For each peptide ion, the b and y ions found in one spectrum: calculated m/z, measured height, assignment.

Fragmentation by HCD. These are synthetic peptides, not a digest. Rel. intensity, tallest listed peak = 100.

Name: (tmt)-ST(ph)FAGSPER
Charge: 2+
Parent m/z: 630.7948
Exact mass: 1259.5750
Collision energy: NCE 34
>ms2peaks
175.119,82 = y1
304.162,1 = y2
317.202,25 = b1
401.214,20 = y3
488.246,12 = y4
498.216,30 = b2
545.268,27 = y5
616.305,33 = y6
645.285,6 = b3
716.322,11 = b4
763.373,100 = y7
773.343,9 = b5
860.375,4 = b6
1086.471,8 = b8

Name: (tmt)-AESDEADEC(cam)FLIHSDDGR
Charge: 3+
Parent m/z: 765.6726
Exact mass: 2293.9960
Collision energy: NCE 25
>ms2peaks
175.119,7 = y1
232.140,66 = y2
343.646,38 = y6^2
347.167,21 = y3
400.188,14 = y7^2
430.250,3 = b2
456.730,10 = y8^2
462.194,10 = y4
530.265,7 = y9^2
549.226,48 = y5
610.280,14 = y10^2
632.309,14 = b4
674.801,21 = y11^2
686.285,100 = y6
761.352,17 = b5
767.833,3 = y13^2
799.369,55 = y7
832.389,24 = b6
873.896,28 = b13^2
912.453,28 = y8
917.412,7 = b14^2
947.416,34 = b7
974.925,21 = b15^2
1032.439,76 = b16^2
1059.522,14 = y9
1060.949,3 = b17^2
1076.458,31 = b8
1219.552,10 = y10
1236.489,21 = b9
1383.557,17 = b10
1496.641,14 = b11
1609.725,14 = b12

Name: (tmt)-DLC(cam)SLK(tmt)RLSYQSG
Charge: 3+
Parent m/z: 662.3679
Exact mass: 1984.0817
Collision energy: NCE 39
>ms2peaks
163.071,31 = y2
291.130,9 = y3
345.197,100 = b1
458.281,29 = b2
588.347,39 = b6^2
618.312,21 = b3
640.880,4 = y9^2
666.397,4 = b7^2
684.396,12 = y10^2
705.344,25 = b4
764.411,11 = y11^2
766.455,5 = b9^2
810.410,7 = y7
818.428,11 = b5
820.953,51 = y12^2
847.987,5 = b10^2
1167.668,6 = y8

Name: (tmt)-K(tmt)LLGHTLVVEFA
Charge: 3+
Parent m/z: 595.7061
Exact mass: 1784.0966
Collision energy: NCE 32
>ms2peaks
237.123,48 = y2
366.166,3 = y3
407.302,2 = b3^2
435.812,3 = b4^2
504.342,30 = b5^2
554.866,71 = b6^2
587.428,1 = b1
611.408,100 = b7^2
660.942,99 = b8^2
710.476,30 = b9^2
774.997,30 = b10^2
813.596,1 = b3
870.618,1 = b4
1007.677,1 = b5

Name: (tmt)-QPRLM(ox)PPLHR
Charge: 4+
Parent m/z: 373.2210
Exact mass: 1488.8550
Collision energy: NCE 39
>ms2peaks
156.593,6 = y2^2
175.119,36 = y1
261.661,2 = y4^2
306.195,100 = b3^2
310.187,3 = y5^2
312.178,37 = y2
358.229,11 = b1
362.737,88 = b4^2
425.262,19 = y3
436.255,43 = b5^2
455.282,1 = b2
484.781,1 = b6^2
522.315,16 = y4
619.367,3 = y5

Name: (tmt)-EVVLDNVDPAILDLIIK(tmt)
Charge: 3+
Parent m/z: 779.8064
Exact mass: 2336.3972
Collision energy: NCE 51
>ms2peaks
359.213,80 = b1
376.276,65 = y1
458.281,97 = b2
489.360,53 = y2
557.350,100 = b3
602.444,17 = y3
670.434,32 = b4
715.528,5 = y4
785.461,71 = b5
830.555,6 = y5
899.504,43 = b6
943.639,2 = y6
998.572,6 = b7
1113.599,19 = b8

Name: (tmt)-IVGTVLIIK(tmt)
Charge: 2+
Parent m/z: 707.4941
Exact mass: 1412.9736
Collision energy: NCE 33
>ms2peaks
343.254,100 = b1
376.276,82 = y1
442.323,33 = b2
489.360,35 = y2
499.344,12 = b3
600.392,24 = b4
602.444,25 = y3
699.460,27 = b5
715.528,27 = y4
812.544,25 = b6
915.644,9 = y6
925.628,30 = b7
972.665,24 = y7
1038.712,12 = b8
1071.734,34 = y8

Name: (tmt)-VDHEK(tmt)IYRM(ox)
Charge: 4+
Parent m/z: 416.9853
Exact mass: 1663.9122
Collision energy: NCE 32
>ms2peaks
166.053,3 = y1
291.166,26 = b3^2
322.154,1 = y2
329.239,7 = b1
355.687,16 = b4^2
356.547,19 = b5^3
394.241,8 = b6^3
407.892,3 = y7^3
444.266,100 = b2
448.596,2 = b7^3
478.283,17 = y5^2
485.218,7 = y3
534.316,27 = b5^2
542.805,17 = y6^2
581.324,21 = b3
590.858,2 = b6^2
598.302,6 = y4